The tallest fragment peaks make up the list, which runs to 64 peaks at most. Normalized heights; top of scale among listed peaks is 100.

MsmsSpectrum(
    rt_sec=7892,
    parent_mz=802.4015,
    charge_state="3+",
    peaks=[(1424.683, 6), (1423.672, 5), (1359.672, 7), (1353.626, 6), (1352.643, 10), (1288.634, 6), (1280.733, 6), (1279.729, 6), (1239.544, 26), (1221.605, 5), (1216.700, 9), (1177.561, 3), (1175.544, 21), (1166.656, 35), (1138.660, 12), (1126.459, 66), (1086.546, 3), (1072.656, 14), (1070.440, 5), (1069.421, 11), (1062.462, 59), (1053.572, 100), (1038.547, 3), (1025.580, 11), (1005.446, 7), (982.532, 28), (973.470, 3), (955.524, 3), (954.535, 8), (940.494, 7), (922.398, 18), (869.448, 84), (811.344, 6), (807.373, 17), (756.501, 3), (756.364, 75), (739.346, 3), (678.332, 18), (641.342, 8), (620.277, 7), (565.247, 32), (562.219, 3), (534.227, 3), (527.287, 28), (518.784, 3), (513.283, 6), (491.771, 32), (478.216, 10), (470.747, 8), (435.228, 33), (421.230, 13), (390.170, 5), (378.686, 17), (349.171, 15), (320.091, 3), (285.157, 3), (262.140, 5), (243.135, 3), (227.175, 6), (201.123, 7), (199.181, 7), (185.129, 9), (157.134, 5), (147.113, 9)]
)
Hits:
1. NRELQDIIAILGM[Oxidation]DELSESDK	0.99
Mods: oxidation on M13; Chemical formula: C100H169N27O39S; Calculated mass: 2404.1792 Da; Mass error: +1.5 ppm; Share of listed intensity explained: 87%; Backbone bonds with an ion: 16 of 20; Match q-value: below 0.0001; Neutral mass: 2404.183 Da; Residues the ladder does not order: N1-L4, G12-M13
Annotation: 1053.57 = b9; 869.45 = b7; 756.36 = b6; 1126.46 = y10; 1062.46 = y10-64; 1166.66 = b10; 435.23 = b7^2; 565.25 = y5; 491.77 = b8^2; 527.29 = b9^2; 982.53 = b8; 1239.54 = y11; 1175.54 = y11-64; 678.33 = y6; 922.40 = y8; 807.37 = y7; 378.69 = b6^2; 349.17 = y3; 1138.66 = a10; 1025.58 = a9; 478.22 = y4; 147.11 = y1; 185.13 = int. IA; 641.34 = b5; 954.54 = a8; 620.28 = y11^2; 199.18 = int. II-28; 1359.67 = y13-64; 201.12 = int. LS; 1280.73 = b11 13C; 1279.73 = b11; 1424.68 = y13 13C; 227.18 = int. II; 513.28 = b4; 1288.63 = y12-64; 157.13 = int. IA-28; 1423.67 = y13; 262.14 = y2; 739.35 = b6-17; 243.14 = int. EL; 320.09 = int. GM[Oxidation]D

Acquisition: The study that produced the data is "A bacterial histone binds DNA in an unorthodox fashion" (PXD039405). Sample details: organism: Bdellovibrio bacteriovorus; material: cells; extract: whole cell extract; method: Q Exactive, HCD, 120 min gradient. Cleavage enzyme: trypsin. The method of fragmentation was HCD.